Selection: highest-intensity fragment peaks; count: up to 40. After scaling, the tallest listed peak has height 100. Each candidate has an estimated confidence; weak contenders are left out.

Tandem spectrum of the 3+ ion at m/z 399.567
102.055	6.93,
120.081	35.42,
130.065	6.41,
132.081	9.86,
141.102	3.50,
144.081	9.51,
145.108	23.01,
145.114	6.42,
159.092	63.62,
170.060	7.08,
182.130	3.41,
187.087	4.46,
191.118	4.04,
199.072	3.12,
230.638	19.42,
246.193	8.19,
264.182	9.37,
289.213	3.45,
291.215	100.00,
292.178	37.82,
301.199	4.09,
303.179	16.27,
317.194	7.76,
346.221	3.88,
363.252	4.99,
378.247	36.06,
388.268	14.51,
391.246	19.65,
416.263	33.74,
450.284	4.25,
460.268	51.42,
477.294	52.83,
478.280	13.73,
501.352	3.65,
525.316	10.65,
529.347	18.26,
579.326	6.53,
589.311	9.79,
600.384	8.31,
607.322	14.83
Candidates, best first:
* [iTRAQ4plex]-FVSELWK[iTRAQ4plex] (prob. 99%)
Formula: C53[13C]6H89N11[15N]2O13 | Calculated monoisotopic mass: 1195.6845 Da | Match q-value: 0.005 | Protein match: Myosin-9 (Myh9, Q8VDD5) | Species: Mus musculus | Measured neutral mass: 1195.679 Da | Order taken from the database: none
Peak annotations:
m/z 102.055: imm E
m/z 120.081: imm F
m/z 145.108: whole tag
m/z 159.092: imm W
m/z 230.638: y2-NH3^2
m/z 264.182: a1
m/z 291.215: y1
m/z 292.178: b1
m/z 363.252: a2
m/z 391.246: b2
m/z 450.284: a3
m/z 460.268: b3-H2O
m/z 477.294: y2
m/z 478.280: b3
m/z 579.326: a4
m/z 589.311: b4-H2O
m/z 607.322: b4

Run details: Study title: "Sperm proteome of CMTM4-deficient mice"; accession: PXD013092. Derived from Mus musculus. The digest was prepared with trypsin. Mass spectrometer used: Q Exactive.